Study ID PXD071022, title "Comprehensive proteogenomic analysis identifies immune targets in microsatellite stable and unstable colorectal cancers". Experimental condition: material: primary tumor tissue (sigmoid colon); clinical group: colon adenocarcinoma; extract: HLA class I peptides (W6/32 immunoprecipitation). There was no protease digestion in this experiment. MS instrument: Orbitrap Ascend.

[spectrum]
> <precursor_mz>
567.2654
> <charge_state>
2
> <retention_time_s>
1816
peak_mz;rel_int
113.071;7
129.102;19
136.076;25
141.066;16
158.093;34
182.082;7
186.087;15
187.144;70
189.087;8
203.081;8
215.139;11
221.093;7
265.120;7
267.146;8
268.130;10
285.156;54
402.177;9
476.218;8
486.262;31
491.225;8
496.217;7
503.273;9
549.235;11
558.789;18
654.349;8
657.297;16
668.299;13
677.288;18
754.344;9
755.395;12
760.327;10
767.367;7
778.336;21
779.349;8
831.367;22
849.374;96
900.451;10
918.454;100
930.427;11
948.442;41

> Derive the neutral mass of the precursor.
Using (m/z − 1.00728) × 2, the mass is 1132.516 Da.

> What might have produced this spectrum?
NAVATGEAHTY
Certainty: 99%

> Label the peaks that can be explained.
Imm-Y = 136.076; a(2) = 158.093; y(1) = 182.082; b(2) = 186.087; y(2)-H2O = 265.120; b(3)-H2O = 267.146; b(3)-NH3 = 268.130; b(3) = 285.156; y(3)-H2O = 402.177; y(4) = 491.225; y(6) = 677.288; y(7)-H2O = 760.327; y(7) = 778.336; y(8)-H2O = 831.367; y(8) = 849.374; y(9)-H2O = 930.427; y(9) = 948.442

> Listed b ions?
b2 and b3.